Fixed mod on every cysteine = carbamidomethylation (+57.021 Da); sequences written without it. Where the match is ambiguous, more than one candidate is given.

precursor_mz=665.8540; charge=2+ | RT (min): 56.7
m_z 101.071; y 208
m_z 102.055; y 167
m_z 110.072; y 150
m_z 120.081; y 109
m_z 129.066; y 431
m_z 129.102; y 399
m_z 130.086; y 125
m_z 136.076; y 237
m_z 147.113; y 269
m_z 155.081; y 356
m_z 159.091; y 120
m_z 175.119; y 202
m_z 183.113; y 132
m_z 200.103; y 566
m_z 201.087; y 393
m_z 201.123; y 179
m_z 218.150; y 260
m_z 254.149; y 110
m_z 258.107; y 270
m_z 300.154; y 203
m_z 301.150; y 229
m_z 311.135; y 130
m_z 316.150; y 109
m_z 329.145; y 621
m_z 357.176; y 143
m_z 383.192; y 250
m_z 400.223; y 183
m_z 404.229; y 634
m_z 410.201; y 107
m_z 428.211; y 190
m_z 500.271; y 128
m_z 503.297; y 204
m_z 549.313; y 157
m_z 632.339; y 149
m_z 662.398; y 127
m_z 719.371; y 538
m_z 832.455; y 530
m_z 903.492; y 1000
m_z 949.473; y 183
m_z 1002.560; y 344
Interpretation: AGAEVALSEVWAK (very strong, 99%)
PTMs: none; Elemental formula: C60H95N15O19; Bonds covered: 11 of 12; Observed mass: 1329.693 Da; Residues whose order the peaks leave open: A1-G2
Labelled peaks: y8 (903.492), y3 (404.229), b4 (329.145), b3 (200.103), y6 (719.371), y7 (832.455), b2 (129.066), y1-H2O (129.102), internal AE (201.087), y9 (1002.560), internal GAE (258.107), y1 (147.113), y2 (218.150), a4 (301.150), a2 (101.071), y4 (503.297), b5 (428.211), y2-NH3 (201.123), immonium E (102.055), y5 (632.339), internal GAEV (357.176), b4-H2O (311.135), y1-NH3 (130.086), immonium W (159.091), internal SEV (316.150), b5-H2O (410.201)
Probably co-isolated: LEGKDYIVQDGDIINFR, 3+, precursor 665.68. Ions: y1 (175.119), b3 (300.154), y4 (549.313), y5 (662.398), y8 (949.473)

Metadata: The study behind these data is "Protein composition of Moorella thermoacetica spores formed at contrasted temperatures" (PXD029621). Sample from Moorella thermoacetica ATCC 39073. Recorded for this sample: strain: ATCC 39073; material: spores; treatment: sporulation at 55 °C; medium: meat liver agar; extract: total spore protein extract. Protease: trypsin. Run on Exactive Plus, fragmented with HCD.